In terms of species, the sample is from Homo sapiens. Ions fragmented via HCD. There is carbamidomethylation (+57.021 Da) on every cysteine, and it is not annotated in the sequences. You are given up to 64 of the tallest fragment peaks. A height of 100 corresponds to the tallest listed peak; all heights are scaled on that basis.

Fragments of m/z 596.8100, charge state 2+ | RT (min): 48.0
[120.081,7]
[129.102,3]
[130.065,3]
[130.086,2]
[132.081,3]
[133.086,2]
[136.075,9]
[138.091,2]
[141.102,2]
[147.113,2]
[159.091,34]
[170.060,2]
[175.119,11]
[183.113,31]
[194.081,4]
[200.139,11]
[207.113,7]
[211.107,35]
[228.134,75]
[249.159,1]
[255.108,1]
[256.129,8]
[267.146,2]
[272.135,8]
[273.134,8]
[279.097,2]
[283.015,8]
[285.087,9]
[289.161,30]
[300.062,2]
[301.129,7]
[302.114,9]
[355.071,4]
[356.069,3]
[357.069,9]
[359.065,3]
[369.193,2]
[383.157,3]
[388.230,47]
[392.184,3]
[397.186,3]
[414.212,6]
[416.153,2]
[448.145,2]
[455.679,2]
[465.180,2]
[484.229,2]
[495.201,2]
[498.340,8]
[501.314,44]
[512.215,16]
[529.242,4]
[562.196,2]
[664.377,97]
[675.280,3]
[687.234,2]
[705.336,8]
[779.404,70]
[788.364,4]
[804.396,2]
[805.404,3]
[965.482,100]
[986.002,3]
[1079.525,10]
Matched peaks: 175.119 = y(1), 289.161 = y(2), 388.230 = y(3), 501.314 = y(4), 664.377 = y(5), 779.404 = y(6), 965.482 = y(7), 1079.525 = y(8), 228.134 = b(2), 414.212 = b(3), 529.242 = b(4), 272.135 = y(2)-NH3, 211.107 = b(2)-NH3, 397.186 = b(3)-NH3, 512.215 = b(4)-NH3, 675.280 = b(5)-NH3, 788.364 = b(6)-NH3, 200.139 = a(2), 273.134 = int. NW-CO, 279.097 = int. DY, 301.129 = int. NW, 302.114 = int. WD, 392.184 = int. DYL, 416.153 = int. NWD, 465.180 = int. WDY, 136.075 = immonium Y, 159.091 = immonium W
Top candidate: LNWDYLVNR
Certainty: very high
Molecular formula: C55H81N15O15; Monoisotopic mass: 1191.6037 Da; Precursor error: +1.5 ppm; Bonds covered: 8 of 8; Source protein: Glutamyl aminopeptidase (ENPEP, Q07075); Protein positions: 873-881; Taxon: Homo sapiens; Precursor neutral mass: 1191.605 Da